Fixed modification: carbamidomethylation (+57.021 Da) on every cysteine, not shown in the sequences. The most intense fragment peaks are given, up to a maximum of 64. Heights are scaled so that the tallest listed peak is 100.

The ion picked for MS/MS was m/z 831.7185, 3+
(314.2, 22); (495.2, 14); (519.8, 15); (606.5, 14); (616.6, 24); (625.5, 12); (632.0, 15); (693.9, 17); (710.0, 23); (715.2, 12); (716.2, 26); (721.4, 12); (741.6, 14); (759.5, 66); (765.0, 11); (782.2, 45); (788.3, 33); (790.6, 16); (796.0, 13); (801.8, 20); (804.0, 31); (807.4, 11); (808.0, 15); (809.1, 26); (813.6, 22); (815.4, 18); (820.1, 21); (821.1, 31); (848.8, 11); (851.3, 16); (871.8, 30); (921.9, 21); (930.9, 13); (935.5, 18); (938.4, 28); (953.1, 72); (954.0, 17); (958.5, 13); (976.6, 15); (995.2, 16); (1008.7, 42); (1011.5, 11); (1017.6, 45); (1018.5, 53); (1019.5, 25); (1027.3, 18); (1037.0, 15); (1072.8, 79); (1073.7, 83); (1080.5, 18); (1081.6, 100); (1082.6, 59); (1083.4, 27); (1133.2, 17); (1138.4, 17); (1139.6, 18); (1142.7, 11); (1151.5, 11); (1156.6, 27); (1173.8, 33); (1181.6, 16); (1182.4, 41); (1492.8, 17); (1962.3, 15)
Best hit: MSIQEYELIHQDKEDEGCLR
Confidence in the match: 99%
Competing matches: none
Theoretical neutral mass: 2492.1312 Da | Precursor mass error: +1.0 ppm | Bonds covered: 10 of 19 | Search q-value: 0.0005 | Neutral mass: 2492.134 Da | Order taken from the database: E7-I9, Q11-D15, G17-R20
Identified fragments:
- 314.2: b3-H2O
- 625.5: y10²⁺
- 693.9: y11²⁺
- 721.4: y17³⁺
- 759.5: y18³⁺
- 788.3: y19³⁺
- 871.8: y14²⁺
- 930.9: b15²⁺
- 953.1: y15²⁺
- 976.6: b8-H2O
- 995.2: b16²⁺
- 1017.6: y16²⁺
- 1081.6: y17²⁺
- 1138.4: y18²⁺
- 1151.5: b19-NH3²⁺ or b19-H2O²⁺
- 1181.6: y19²⁺

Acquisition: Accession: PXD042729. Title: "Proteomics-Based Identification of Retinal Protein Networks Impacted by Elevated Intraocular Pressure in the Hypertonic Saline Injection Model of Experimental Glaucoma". Sample source (organism): Rattus norvegicus. Sample details: strain: Brown Norway; material: retina; health: ocular hypertension; treatment: hypertonic saline episcleral vein injection; time: 3 weeks after ocular hypertension. The digestion used trypsin. Which instrument? LTQ Orbitrap Velos. Fragment tolerance: 0.5 m/z.